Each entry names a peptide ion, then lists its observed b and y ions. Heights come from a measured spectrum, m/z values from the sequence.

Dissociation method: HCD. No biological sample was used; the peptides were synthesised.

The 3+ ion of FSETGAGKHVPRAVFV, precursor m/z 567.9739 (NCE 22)
- 734.407 | 100 (y14^2)
- 777.923 | 83 (y15^2)
- 669.886 | 52 (y13^2)
- 507.754 | 51 (b10^2)
- 688.414 | 48 (y6)
- 235.108 | 35 (b2)
- 619.362 | 34 (y12^2)
- 792.918 | 29 (b15^2)
- 719.383 | 16 (b14^2)
- 458.220 | 16 (b9^2)
- 118.086 | 11 (y1)
- 462.774 | 9 (y8^2)
- 265.155 | 6 (y2)
- 787.482 | 6 (y7)
- 465.198 | 5 (b4)
- 555.333 | 5 (y10^2)
- 590.851 | 5 (y11^2)
- 364.150 | 5 (b3)
- 344.711 | 3 (y6^2)
- 394.245 | 3 (y7^2)
- 924.541 | 3 (y8)
- 915.432 | 2 (b9)
- 593.257 | 1 (b6)
- 1014.500 | 1 (b10)

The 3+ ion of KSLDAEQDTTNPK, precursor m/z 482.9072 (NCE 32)
- 675.331 | 100 (y6)
- 244.166 | 98 (y2)
- 515.282 | 90 (b5)
- 644.325 | 77 (b6)
- 560.304 | 74 (y5)
- 444.245 | 52 (b4)
- 459.256 | 42 (y4)
- 147.113 | 35 (y1)
- 358.208 | 29 (y3)
- 803.389 | 26 (y7)
- 329.218 | 20 (b3)
- 402.198 | 11 (y7^2)
- 280.656 | 9 (y5^2)

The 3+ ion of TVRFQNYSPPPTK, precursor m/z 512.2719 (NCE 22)
- 539.319 | 100 (y5)
- 626.351 | 50 (y6)
- 498.749 | 40 (b8^2)
- 455.233 | 33 (b7^2)
- 270.163 | 23 (y5^2)
- 746.394 | 18 (b6)
- 667.846 | 15 (y11^2)
- 373.701 | 14 (b6^2)
- 442.266 | 13 (y4)
- 313.679 | 8 (y6^2)
- 632.352 | 7 (b5)
- 789.414 | 6 (y7)
- 909.458 | 6 (b7)
- 201.123 | 5 (b2)
- 996.490 | 4 (b8)
- 345.213 | 3 (y3)
- 395.211 | 3 (y7^2)
- 316.679 | 3 (b5^2)
- 903.457 | 2 (y8)
- 547.275 | 2 (b9^2)
- 147.113 | 2 (y1)
- 357.224 | 1 (b3)
- 452.232 | 1 (y8^2)
- 717.380 | 1 (y12^2)
- 504.293 | 1 (b4)
- 589.796 | 1 (y10^2)
- 644.328 | 1 (b11^2)
- 516.261 | 1 (y9^2)
- 595.801 | 1 (b10^2)
- 694.852 | 1 (b12^2)
- 221.637 | 1 (y4^2)

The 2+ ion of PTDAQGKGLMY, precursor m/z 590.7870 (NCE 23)
- 500.250 | 100 (b10^2)
- 868.452 | 54 (b9)
- 982.466 | 50 (y9)
- 313.122 | 45 (y2)
- 999.493 | 39 (b10)
- 513.230 | 38 (b5)
- 182.081 | 38 (y1)
- 668.344 | 37 (y6)
- 199.108 | 32 (b2)
- 1083.514 | 24 (y10)
- 314.135 | 23 (b3)
- 385.172 | 23 (b4)
- 491.737 | 22 (y9^2)
- 867.439 | 17 (y8)
- 698.347 | 16 (b7)
- 796.402 | 15 (y7)
- 434.730 | 9 (b9^2)
- 570.252 | 6 (b6)
- 755.368 | 5 (b8)
- 611.322 | 4 (y5)
- 483.227 | 4 (y4)
- 542.261 | 4 (y10^2)
- 426.206 | 4 (y3)
- 349.677 | 1 (b7^2)

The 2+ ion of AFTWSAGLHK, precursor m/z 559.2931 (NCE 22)
- 450.240 | 100 (y8^2)
- 899.473 | 70 (y8)
- 798.426 | 46 (y7)
- 612.346 | 45 (y6)
- 219.113 | 38 (b2)
- 320.160 | 24 (b3)
- 523.775 | 21 (y9^2)
- 525.314 | 14 (y5)
- 454.277 | 11 (y4)
- 971.473 | 10 (b9)
- 284.172 | 9 (y2)
- 147.113 | 8 (y1)
- 399.716 | 4 (y7^2)
- 593.272 | 3 (b5)
- 834.414 | 3 (b8)
- 506.240 | 2 (b4)
- 664.309 | 1 (b6)
- 397.256 | 1 (y3)

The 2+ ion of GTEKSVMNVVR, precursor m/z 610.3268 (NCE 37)
- 804.440 | 100 (y7)
- 717.408 | 34 (y6)
- 618.339 | 28 (y5)
- 175.119 | 28 (y1)
- 932.535 | 22 (y8)
- 487.299 | 10 (y4)
- 159.076 | 9 (b2)
- 1061.577 | 9 (y9)
- 466.771 | 7 (y8^2)
- 274.187 | 3 (y2)
- 373.256 | 3 (y3)
- 602.314 | 3 (b6)
- 503.246 | 2 (b5)